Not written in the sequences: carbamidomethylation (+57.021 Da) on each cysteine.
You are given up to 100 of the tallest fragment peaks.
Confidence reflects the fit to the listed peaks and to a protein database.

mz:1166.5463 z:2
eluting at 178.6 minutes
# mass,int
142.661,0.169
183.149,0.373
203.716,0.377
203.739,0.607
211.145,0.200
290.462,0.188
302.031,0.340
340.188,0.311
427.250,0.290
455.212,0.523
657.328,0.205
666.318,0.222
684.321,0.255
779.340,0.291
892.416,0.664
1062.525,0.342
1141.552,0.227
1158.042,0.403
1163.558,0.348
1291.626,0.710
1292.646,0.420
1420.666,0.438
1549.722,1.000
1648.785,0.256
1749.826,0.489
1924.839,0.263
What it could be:
1) PLEDQTVEEGATAVLECEVSR - good, 90%
Elemental formula: C96H158N26O39S
Mass error: -5.1 ppm
Explained intensity: 69%
Backbone bonds with an ion: 12 of 20
From protein: Titin (TTN, Q8WZ42)
Protein's organism: Homo sapiens
Observed mass: 2331.078 Da
What each peak is:
a2: 183.149
b2: 211.145
b3: 340.188
b4: 455.212
b6-H2O: 666.318
b6: 684.321
y6: 779.340
y7: 892.416
y9: 1062.525
parent-NH3^2+: 1158.042
y10: 1163.558
y12: 1291.626
y13: 1420.666
y14: 1549.722
y15: 1648.785
y16: 1749.826

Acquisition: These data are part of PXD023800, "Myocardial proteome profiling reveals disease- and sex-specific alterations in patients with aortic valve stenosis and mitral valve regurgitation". organism=Homo sapiens. The sample was digested using trypsin. Fragmentation: HCD.